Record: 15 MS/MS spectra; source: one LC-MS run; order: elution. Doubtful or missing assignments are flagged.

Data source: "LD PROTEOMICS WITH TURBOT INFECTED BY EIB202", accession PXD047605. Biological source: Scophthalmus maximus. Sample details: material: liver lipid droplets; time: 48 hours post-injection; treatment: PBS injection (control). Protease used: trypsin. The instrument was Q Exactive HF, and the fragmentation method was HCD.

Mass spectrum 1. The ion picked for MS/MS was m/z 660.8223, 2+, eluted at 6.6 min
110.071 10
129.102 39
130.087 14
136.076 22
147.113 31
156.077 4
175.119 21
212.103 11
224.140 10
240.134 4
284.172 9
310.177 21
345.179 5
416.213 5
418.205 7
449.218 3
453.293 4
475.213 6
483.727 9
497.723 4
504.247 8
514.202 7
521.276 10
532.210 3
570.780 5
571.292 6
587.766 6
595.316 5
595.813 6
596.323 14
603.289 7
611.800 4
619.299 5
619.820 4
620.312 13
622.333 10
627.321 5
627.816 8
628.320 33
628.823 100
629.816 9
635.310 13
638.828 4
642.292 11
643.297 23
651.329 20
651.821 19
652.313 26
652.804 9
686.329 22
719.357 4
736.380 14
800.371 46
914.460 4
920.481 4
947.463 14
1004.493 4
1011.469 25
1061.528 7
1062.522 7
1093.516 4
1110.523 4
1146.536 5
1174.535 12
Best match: [+57.0215]-RPM[+15.9949]IDNPNYK [about even, 50%]
Interpreted peaks: 628.82 = precursor-CH4SO++ | 800.37 = b6 | 129.10 = y1-H2O | 147.11 = y1 | 652.31 = precursor-NH3++ | 1011.47 = b8 | 136.08 = immonium Y | 686.33 = b5 | 310.18 = y2 | 651.82 = precursor-H2O++ | 947.46 = b8-CH4SO | 130.09 = y1-NH3 | 635.31 = y5 | 1174.54 = b9 | 622.33 = b5-CH4SO | 521.28 = y4 | 504.25 = y4-NH3 | 571.29 = b4 | 587.77 = b9++ | 1146.54 = a9 | 497.72 = b8-NH3++ | 449.22 = b7++

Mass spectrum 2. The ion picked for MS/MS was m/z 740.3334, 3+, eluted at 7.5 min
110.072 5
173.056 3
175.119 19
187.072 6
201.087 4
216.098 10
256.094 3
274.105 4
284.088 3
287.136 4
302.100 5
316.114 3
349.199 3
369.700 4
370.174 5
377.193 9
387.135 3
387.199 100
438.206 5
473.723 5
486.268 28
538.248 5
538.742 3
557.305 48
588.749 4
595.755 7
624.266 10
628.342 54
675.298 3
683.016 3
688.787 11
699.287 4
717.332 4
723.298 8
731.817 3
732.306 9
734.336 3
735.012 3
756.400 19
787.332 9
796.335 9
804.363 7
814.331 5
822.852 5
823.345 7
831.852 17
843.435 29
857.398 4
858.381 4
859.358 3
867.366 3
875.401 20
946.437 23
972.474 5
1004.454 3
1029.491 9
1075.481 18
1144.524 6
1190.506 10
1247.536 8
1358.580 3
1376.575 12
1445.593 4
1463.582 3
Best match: APAHPQDSAAEDGESQAAVPDR [almost certain, 99%]
Interpreted peaks: 387.20 = y3 | 628.34 = y6 | 557.31 = y5 | 843.44 = y8 | 486.27 = y4 | 946.44 = b10 | 875.40 = b9 | 175.12 = y1 | 756.40 = y7 | 1075.48 = b11 | 831.85 = b17++ | 1376.58 = b14 | 688.79 = b14++ | 624.27 = b13++ | 216.10 = internal SQ | 1190.51 = b12 | 732.31 = b15++ | 796.34 = b16++ | 1029.49 = y10 | 787.33 = b8-NH3 | 377.19 = b4 | 723.30 = b15-H2O++ | 1247.54 = b13 | 595.76 = b12++ | 804.36 = b8 | 823.35 = b17-NH3++ | 187.07 = internal GE | 1144.52 = y11 | 302.10 = internal EDG | 822.85 = b17-H2O++ | 538.25 = b11++ | 438.21 = b9++ | 370.17 = y3-NH3 | 110.07 = immonium H | 972.47 = y9 | 473.72 = b10++ | 369.70 = y7-H2O++ | 274.11 = internal DSA | 717.33 = b7 | 858.38 = b9-NH3 | 287.14 = internal SQA | 1445.59 = b15-H2O | 201.09 = internal AE | 857.40 = b9-H2O | 316.11 = internal AED | 867.37 = b18++ | 256.09 = internal DSA-H2O | 284.09 = internal EDG-H2O | 173.06 = internal DG | 734.34 = precursor-H2O+++ | 349.20 = a4

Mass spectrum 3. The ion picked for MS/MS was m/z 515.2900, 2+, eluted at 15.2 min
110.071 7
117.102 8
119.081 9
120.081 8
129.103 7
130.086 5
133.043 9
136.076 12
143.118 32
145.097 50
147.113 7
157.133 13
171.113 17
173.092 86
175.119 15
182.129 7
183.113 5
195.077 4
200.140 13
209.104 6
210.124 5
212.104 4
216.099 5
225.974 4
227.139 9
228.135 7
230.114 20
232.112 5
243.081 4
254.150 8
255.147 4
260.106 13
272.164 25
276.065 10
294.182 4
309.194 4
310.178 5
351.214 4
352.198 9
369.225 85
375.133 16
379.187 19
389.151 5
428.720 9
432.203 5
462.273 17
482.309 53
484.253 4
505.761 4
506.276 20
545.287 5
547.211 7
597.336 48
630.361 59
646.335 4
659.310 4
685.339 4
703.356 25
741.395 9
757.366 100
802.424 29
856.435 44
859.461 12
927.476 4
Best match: AVTQPAPAFK [almost certain, 99%]
Interpreted peaks: 630.36 = y6 | 143.12 = a2 | 272.16 = b3 | 462.27 = y4 | 171.11 = b2 | 859.46 = y8 | 741.40 = y7-NH3 | 254.15 = b3-H2O | 120.08 = immonium F | 129.10 = y1-H2O | 147.11 = y1 | 130.09 = y1-NH3 | 484.25 = internal PAPAF | 294.18 = y2

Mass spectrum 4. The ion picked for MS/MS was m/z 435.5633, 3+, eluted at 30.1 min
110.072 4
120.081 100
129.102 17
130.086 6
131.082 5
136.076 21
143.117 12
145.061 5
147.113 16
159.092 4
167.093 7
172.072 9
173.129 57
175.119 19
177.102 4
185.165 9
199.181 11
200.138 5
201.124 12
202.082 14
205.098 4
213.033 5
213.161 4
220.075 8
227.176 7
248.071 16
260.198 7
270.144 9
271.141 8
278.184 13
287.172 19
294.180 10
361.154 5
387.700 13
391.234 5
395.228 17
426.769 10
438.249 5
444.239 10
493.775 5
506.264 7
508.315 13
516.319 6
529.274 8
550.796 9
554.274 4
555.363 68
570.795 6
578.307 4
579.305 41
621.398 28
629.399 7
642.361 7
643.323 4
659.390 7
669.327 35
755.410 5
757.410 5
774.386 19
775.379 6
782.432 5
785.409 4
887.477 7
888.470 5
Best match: FGNVIH[+57.0215]LYER [about even, 60%] / FGNVIHLYE[+57.0215]R [less likely, 10%]
Interpreted peaks (top candidate): 120.08 = immonium F | 579.31 = y9++ | 136.08 = immonium Y | 774.39 = y5 | 175.12 = y1 | 387.70 = y5++ | 444.24 = y6++ | 550.80 = y8++ | 271.14 = internal GNV | 887.48 = y6 | 570.80 = y9-NH3++ | 493.78 = y7++ | 110.07 = immonium H | 177.10 = a2 | 205.10 = b2

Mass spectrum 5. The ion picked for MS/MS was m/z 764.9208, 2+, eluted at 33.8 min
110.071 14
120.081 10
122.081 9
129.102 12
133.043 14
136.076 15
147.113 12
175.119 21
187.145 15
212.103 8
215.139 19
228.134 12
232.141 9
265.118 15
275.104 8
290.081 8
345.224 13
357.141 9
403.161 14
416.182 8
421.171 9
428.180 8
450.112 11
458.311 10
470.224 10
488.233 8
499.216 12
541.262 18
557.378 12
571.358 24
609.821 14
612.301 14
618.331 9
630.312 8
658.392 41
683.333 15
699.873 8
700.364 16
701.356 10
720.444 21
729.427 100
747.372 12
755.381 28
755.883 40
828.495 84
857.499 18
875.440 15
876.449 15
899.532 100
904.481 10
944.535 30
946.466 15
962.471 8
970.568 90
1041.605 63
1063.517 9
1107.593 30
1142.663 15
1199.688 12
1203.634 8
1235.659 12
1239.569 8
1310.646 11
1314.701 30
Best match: LTN[+0.9840]GTAAAVASPVLSR [almost certain, 99%]
Interpreted peaks: 899.53 = y9 | 729.43 = y7 | 970.57 = y10 | 828.50 = y8 | 1041.61 = y11 | 658.39 = y6 | 1314.70 = y14 | 571.36 = y5 | 175.12 = y1 | 215.14 = b2 | 541.26 = b6-H2O | 683.33 = b8-H2O | 187.15 = a2 | 1142.66 = y12 | 612.30 = b7-H2O | 1199.69 = y13 | 470.22 = b5-H2O | 701.36 = b8 | 630.31 = b7 | 488.23 = b5 | 699.87 = y15-NH3++

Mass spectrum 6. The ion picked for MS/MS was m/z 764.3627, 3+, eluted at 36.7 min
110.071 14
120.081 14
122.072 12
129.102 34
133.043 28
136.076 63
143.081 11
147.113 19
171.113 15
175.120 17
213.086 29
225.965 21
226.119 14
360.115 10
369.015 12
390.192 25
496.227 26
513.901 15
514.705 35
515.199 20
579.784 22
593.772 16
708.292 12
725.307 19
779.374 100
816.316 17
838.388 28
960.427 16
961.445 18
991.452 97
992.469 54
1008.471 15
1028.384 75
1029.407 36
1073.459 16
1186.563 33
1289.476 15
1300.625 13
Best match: STSTC[+57.0215]IATHNLLPDPYESQR at M+1 [more likely than not, 70%] / STSTC[+57.0215]IATHN[+0.9840]LLPDPYESQR [less likely, 10%]
Interpreted peaks (top candidate): 779.37 = y6 | 991.45 = y8 | 136.08 = immonium Y | 1186.56 = b11 | 133.04 = immonium C(cam) | 496.23 = y8++ | 390.19 = y6++ | 175.12 = y1 | 1073.46 = b10 | 593.77 = b11++ | 110.07 = immonium H

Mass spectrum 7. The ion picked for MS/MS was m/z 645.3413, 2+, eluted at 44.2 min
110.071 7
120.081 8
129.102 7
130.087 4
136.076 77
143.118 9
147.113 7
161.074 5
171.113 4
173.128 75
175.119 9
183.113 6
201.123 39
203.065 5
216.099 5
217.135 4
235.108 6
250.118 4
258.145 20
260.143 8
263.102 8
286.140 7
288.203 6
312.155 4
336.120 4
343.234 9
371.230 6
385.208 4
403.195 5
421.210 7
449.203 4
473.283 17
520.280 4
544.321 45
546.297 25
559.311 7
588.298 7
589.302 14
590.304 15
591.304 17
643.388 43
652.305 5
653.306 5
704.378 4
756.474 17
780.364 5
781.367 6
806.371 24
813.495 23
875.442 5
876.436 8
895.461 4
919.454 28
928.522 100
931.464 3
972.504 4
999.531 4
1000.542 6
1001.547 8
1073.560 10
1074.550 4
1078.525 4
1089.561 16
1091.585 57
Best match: SLGILC[+57.0215]SPDLSK [almost certain, 99%]
Interpreted peaks: 173.13 = a2 | 201.12 = b2 | 919.45 = y8 | 806.37 = y7 | 258.15 = b3 | 1089.56 = y10 | 343.23 = a4 | 147.11 = y1 | 559.31 = y5 | 129.10 = y1-H2O | 183.11 = b2-H2O | 371.23 = b4 | 130.09 = y1-NH3

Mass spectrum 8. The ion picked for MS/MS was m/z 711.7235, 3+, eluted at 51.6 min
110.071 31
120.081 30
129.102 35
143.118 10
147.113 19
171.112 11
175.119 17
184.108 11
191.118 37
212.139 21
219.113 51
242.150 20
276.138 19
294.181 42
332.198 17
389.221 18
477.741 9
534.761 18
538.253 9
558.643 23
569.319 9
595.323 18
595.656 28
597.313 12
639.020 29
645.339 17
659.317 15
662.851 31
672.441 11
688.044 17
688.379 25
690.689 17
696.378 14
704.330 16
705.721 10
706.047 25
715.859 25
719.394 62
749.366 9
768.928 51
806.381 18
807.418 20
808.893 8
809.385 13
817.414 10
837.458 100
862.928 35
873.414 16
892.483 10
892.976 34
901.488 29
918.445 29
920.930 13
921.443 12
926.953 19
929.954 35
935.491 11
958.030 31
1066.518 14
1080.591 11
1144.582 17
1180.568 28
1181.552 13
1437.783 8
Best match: AFLQHVLSQHQD[+57.0215]LLSAIR [less likely, 20%] / AFLQHVLSQH[+57.0215]QDLLSAIR [less likely, 20%]
Interpreted peaks (top candidate): 837.46 = y14++ | 719.39 = y12++ | 768.93 = y13++ | 219.11 = b2 | 191.12 = a2 | 892.98 = y15-NH3++ | 110.07 = immonium H | 662.85 = y11++ | 958.03 = y16++ | 120.08 = immonium F | 901.49 = y15++ | 639.02 = y16+++ | 688.38 = y17+++ isotope | 706.05 = precursor-NH3+++ | 242.15 = internal LQ | 389.22 = internal FLQ | 175.12 = y1 | 688.04 = y17+++ | 332.20 = b3 | 645.34 = b11++ | 1144.58 = b10-NH3 | 696.38 = b6 | 597.31 = b5 | 672.44 = y6 | 892.48 = y15-H2O++ | 705.72 = precursor-H2O+++ | 569.32 = a5 | 1437.78 = y12

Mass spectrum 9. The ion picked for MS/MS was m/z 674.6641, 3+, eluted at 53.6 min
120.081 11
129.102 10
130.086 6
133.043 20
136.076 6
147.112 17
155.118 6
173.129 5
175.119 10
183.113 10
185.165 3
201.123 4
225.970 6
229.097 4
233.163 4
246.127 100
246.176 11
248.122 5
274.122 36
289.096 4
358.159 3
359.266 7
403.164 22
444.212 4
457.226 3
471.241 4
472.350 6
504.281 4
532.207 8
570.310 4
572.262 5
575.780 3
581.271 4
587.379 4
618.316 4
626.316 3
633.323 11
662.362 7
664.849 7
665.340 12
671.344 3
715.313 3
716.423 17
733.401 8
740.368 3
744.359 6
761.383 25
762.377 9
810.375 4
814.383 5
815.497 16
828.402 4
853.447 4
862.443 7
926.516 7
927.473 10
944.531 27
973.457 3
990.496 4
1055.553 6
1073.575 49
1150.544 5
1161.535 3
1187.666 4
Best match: ISGADINSIC[+57.0215]QEAGM[+15.9949]LAVR at M+1 [highly likely, 90%]
Interpreted peaks: 133.04 = immonium C(cam) | 175.12 = y1 | 183.11 = b2-H2O | 733.40 = y7 | 862.44 = y8 | 662.36 = y6 | 173.13 = a2 | 1150.54 = y10 | 853.45 = b9-H2O | 444.21 = b5 | 201.12 = b2 | 990.50 = y9 | 575.78 = y10++ | 671.34 = b7 | 740.37 = b8-H2O

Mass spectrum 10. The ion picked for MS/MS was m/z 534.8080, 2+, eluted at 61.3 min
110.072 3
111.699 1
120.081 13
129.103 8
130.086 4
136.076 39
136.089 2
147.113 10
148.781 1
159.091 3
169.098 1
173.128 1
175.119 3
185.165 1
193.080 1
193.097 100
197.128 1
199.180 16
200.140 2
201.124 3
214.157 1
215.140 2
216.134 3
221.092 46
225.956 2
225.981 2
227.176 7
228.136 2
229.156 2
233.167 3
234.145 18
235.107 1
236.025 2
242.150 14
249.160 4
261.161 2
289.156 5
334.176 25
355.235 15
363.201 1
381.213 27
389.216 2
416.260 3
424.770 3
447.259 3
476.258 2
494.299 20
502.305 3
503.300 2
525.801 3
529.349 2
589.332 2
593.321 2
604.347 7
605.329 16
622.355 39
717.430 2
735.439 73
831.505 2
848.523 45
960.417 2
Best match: GYLLQIFSK [almost certain, 99%]
Interpreted peaks: 193.10 = a2 | 735.44 = y6 | 221.09 = b2 | 848.52 = y7 | 136.08 = immonium Y | 622.36 = y5 | 381.21 = y3 | 334.18 = b3 | 494.30 = y4 | 234.15 = y2 | 605.33 = y5-NH3 | 199.18 = internal LL-CO | 355.24 = internal LLQ | 242.15 = internal LQ | 120.08 = immonium F | 147.11 = y1 | 129.10 = y1-H2O | 604.35 = y5-H2O | 227.18 = internal LL | 130.09 = y1-NH3 | 502.31 = internal LQIF | 424.77 = y7++ | 447.26 = b4 | 233.17 = internal IF-CO | 216.13 = y2-H2O | 525.80 = precursor-H2O++ | 261.16 = internal IF | 389.22 = internal QIF | 717.43 = y6-H2O | 831.51 = y7-NH3 | 214.16 = internal LQ-CO | 363.20 = y3-H2O | 235.11 = internal FS

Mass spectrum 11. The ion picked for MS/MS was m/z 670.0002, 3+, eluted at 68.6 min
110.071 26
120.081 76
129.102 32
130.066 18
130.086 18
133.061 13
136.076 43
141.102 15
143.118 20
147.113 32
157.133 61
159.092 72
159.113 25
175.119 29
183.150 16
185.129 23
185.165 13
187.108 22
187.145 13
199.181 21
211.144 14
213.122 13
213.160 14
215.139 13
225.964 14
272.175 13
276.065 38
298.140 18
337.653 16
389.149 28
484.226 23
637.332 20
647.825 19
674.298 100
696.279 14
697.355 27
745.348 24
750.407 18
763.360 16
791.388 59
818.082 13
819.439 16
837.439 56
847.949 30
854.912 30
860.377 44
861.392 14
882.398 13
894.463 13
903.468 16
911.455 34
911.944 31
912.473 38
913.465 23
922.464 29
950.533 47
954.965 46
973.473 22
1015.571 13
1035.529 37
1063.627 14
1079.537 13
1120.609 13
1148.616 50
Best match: VSLTEEQLLLWPDDAEK + a sodium ion in place of a proton (+21.982 Da) (site open) [highly likely, 90%]
Interpreted peaks: 674.30 = y6 | 159.09 = immonium W | 1148.62 = b10 | 954.97 = y16++ | 860.38 = y7 | 1035.53 = b9 | 911.46 = y15++ | 147.11 = y1 | 129.10 = y1-H2O | 854.91 = y14++ | 159.11 = a2 | 973.47 = y8 | 187.11 = b2 | 130.09 = y1-NH3 | 130.07 = y2-NH3++ | 337.65 = y6++

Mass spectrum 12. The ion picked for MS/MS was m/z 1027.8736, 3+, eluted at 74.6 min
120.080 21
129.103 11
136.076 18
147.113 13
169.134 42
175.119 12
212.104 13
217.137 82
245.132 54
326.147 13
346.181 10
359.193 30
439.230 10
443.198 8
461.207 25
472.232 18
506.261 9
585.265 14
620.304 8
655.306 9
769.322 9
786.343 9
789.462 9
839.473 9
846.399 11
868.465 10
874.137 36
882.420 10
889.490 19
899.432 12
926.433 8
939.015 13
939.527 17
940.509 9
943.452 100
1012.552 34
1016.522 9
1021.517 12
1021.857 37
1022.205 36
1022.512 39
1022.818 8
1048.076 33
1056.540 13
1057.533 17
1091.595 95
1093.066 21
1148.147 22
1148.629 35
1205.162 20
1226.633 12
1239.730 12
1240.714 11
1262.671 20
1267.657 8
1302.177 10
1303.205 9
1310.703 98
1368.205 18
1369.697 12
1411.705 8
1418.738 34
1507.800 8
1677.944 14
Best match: LMTDPNNLSAFVNRPALGILPPENFPDK at M+1 [almost certain, 99%]
Interpreted peaks: 943.45 = y8 | 1310.70 = y24++ | 1091.60 = y20++ | 217.14 = a2 | 245.13 = b2 | 1021.86 = precursor-NH3+++ | 1418.74 = y26++ | 1012.55 = y18++ | 1048.08 = y19++ | 359.19 = y3 | 461.21 = b4 | 120.08 = immonium F | 1205.16 = y22++ | 889.49 = y16++ | 472.23 = y8++ | 1368.21 = y25++ | 585.27 = internal PPENF | 147.11 = y1 | 1056.54 = y9 | 939.02 = y17++ | 212.10 = internal PN | 326.15 = internal PNN | 899.43 = b8 | 1226.63 = y11 | 846.40 = y7 | 129.10 = y1-H2O | 439.23 = internal PNNL | 346.18 = b3 | 1302.18 = y24-NH3++ | 786.34 = b7 | 769.32 = b7-NH3 | 506.26 = y4 | 1507.80 = y14 | 620.30 = y5 | 926.43 = y8-NH3 | 443.20 = b4-H2O

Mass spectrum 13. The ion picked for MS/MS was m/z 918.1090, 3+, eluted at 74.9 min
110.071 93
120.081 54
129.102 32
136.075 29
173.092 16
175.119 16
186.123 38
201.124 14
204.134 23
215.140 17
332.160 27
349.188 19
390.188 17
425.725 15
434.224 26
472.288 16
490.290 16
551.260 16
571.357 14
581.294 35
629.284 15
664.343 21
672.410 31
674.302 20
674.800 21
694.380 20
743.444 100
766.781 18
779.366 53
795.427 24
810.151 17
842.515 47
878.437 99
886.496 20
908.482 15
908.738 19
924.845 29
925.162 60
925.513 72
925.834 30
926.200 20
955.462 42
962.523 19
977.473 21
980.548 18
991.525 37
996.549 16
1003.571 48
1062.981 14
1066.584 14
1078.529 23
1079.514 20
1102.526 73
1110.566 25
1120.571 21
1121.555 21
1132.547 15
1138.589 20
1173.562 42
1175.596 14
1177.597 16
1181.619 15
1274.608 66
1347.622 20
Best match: [+57.0215]-YKPESDSITAESITAFC[+57.0215]TLFTEGK [less likely, 30%] / YK[+57.0215]PESDSITAESITAFC[+57.0215]TLFTEGK [less likely, 5%]
Interpreted peaks (top candidate): 1102.53 = y9 | 1274.61 = y11 | 120.08 = immonium F | 955.46 = y8 | 1173.56 = y10 | 186.12 = y2-H2O | 581.29 = y5 | 129.10 = y1-H2O | 136.08 = immonium Y | 332.16 = b2-NH3 | 434.22 = y4 | 795.43 = y7 | 204.13 = y2 | 674.80 = b12-NH3++ | 694.38 = y6 | 674.30 = b12-H2O++ | 1347.62 = b12-H2O | 349.19 = b2

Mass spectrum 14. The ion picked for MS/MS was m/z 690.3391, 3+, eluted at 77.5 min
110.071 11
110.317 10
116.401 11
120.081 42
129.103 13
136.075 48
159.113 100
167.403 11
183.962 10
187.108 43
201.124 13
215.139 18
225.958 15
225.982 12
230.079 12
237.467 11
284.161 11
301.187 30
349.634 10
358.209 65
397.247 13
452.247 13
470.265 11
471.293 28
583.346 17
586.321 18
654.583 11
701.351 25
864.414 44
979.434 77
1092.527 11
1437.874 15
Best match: not identified

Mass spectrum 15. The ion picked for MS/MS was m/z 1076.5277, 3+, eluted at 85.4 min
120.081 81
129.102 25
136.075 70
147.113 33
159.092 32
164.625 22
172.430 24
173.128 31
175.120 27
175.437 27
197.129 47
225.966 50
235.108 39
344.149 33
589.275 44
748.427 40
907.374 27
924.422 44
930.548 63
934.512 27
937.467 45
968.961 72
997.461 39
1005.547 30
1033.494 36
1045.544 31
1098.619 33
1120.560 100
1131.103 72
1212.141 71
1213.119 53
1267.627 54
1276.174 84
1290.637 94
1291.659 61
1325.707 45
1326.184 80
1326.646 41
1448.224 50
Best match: VPVSEGLEHNDLPDGTGEFLDAWLM[+15.9949]LVEK at M+1 [highly likely, 90%]
Interpreted peaks: 1120.56 = y9 | 1290.64 = b12 | 120.08 = immonium F | 968.96 = y17++ | 197.13 = b2 | 589.28 = b11++ | 748.43 = y6 | 997.46 = b19++ | 147.11 = y1 | 159.09 = immonium W | 1005.55 = y8 | 934.51 = y7 | 129.10 = y1-H2O